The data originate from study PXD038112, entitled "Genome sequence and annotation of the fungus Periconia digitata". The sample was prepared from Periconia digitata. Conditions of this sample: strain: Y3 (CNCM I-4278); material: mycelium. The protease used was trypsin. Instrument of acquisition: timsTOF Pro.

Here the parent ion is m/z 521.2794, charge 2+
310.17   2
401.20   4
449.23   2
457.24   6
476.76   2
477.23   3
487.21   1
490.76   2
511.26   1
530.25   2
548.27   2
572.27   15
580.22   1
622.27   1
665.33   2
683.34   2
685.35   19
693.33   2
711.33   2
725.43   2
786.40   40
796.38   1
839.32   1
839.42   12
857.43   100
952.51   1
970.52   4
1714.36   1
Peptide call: ALATIDFYK
Reliability: 0.99
Molecular formula: C50H76N10O14 | Calculated monoisotopic mass: 1040.5542 Da | Explained intensity: 89% | Bonds covered: 7 of 8 | Source protein: Transketolase (PDIGIT_LOCUS14142, A0A9W4XQW2) | Observed mass: 1040.544 Da | Order taken from the database: Y8-K9
Interpreted peaks:
310.17 y2
457.24 y3
572.27 y4
685.35 y5
786.40 y6
857.43 y7
970.52 y8
839.42 y7-H2O
952.51 y8-H2O
476.76 y8-H2O++
401.20 internal-ATID
477.23 internal-TIDF